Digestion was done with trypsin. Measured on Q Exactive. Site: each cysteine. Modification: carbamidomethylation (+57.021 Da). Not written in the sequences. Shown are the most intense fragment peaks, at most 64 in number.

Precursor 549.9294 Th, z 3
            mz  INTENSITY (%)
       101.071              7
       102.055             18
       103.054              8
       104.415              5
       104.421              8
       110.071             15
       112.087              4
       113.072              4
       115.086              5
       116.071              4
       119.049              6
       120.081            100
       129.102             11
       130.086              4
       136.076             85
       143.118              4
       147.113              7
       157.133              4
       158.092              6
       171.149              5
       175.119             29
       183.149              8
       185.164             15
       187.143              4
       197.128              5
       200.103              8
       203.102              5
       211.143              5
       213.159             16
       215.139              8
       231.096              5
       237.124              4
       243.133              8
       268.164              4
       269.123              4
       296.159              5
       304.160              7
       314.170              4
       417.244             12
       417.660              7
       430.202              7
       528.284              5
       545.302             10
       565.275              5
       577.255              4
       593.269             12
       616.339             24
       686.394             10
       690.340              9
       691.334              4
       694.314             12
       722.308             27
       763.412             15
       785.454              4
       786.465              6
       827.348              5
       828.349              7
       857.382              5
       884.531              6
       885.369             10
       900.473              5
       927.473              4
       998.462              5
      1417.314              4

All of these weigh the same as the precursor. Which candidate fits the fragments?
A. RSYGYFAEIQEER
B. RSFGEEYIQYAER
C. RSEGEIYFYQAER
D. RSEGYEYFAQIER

D, which is RSEGYEYFAQIER. For the b and y ions, the match counts are 2 for A, 2 for B, 3 for C and 10 for D.

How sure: 0.99
Peak assignments:
101.071 → immonium Q
102.055 → immonium E
112.087 → immonium R-NH3
120.081 → immonium F
136.076 → immonium Y
158.092 → y1-NH3
175.119 → y1
200.103 → int AQ
215.139 → int IE-CO
243.133 → int IE
304.160 → y2
417.244 → y3
430.202 → b4
545.302 → y4
593.269 → b5
616.339 → y5
694.314 → y11-NH3 2+
722.308 → b6
763.412 → y6
857.382 → a7
885.369 → b7